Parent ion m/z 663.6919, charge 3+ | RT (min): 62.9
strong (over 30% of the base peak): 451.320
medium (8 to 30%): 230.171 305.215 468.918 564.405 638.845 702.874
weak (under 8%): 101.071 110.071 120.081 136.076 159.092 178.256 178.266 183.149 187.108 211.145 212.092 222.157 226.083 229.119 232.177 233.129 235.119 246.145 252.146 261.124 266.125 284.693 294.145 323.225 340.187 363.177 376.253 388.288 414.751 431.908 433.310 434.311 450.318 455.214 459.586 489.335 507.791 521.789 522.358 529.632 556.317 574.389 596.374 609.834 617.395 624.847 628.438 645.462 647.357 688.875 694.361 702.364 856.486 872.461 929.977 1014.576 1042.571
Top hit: K[TMTpro]YPYWPHQPIENL
Reliability: low
Could also be: [TMTpro]-KYPYWPHQPIENL (very low)
Precursor neutral mass: 1988.054 Da
Peak annotations for the leading candidate:
b8²⁺	702.87
b7²⁺	638.85
tag ion	305.22
b5	1042.57
b2	596.37
y2-NH3	229.12
imm. H	110.07
b8-NH3²⁺	694.36
b5²⁺	521.79
imm. W	159.09
imm. Y	136.08
y2	246.15
b11²⁺	872.46
imm. Q	101.07
b4	856.49
a5	1014.58

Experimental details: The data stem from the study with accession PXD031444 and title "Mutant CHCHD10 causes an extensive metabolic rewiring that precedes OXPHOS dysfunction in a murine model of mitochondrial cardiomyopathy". organism=Mus musculus. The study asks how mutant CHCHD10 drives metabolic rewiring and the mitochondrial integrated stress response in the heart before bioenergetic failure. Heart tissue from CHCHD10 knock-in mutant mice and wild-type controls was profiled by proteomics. Sample details: material: heart. Digestion: trypsin. The peptide ions were fragmented by HCD; the mass spectrometer was Orbitrap Fusion Lumos.